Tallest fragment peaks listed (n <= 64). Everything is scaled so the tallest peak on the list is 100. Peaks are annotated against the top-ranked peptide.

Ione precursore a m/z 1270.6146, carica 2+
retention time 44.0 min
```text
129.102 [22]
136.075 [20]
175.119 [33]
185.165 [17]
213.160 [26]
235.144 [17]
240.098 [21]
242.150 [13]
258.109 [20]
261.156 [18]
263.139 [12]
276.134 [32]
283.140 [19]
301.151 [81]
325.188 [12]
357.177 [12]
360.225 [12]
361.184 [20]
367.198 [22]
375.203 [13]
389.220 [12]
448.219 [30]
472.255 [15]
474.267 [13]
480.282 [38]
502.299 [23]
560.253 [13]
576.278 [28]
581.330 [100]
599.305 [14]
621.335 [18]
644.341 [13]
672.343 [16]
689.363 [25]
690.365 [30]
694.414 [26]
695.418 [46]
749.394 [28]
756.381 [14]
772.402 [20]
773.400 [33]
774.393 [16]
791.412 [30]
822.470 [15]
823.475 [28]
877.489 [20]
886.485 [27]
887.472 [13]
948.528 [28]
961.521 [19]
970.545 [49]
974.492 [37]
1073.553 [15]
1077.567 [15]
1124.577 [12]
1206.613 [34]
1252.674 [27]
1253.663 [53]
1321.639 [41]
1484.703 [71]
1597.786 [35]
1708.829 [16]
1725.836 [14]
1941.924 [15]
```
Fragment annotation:
- 175.12: y1+
- 361.18: y3+
- 474.27: y4+
- 621.34: y5+
- 749.39: y6+
- 877.49: y7+
- 948.53: y8+
- 1077.57: y9+
- 1206.61: y10+
- 1321.64: y11+
- 1484.70: y12+
- 1597.79: y13+
- 1725.84: y14+
- 1941.92: y16+
- 213.16: b2+
- 599.31: b5+
- 1708.83: y14-NH3+
- 185.17: a2+
- 357.18: int. VEQ
- 389.22: int. QFL
- 136.08: imm(Y)
Possible peptides:
#1 LVEQESEQLYDEEAKQFLADR (0.99)
Elemental formula: C110H170N28O41; Cleavages seen: 15 of 20; Species: Prevotella intermedia

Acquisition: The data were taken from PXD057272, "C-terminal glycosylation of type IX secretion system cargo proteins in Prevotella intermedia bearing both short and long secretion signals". The biological material was derived from Prevotella intermedia ATCC 25611 = DSM 20706. Experimental condition: strain: ATCC 25611; medium: brain-heart infusion and tryptic soy broth with hemin, vitamin K and cysteine; time: 24 h growth. Digestion enzyme: trypsin. The experiment used Orbitrap Fusion Lumos as its mass spectrometer.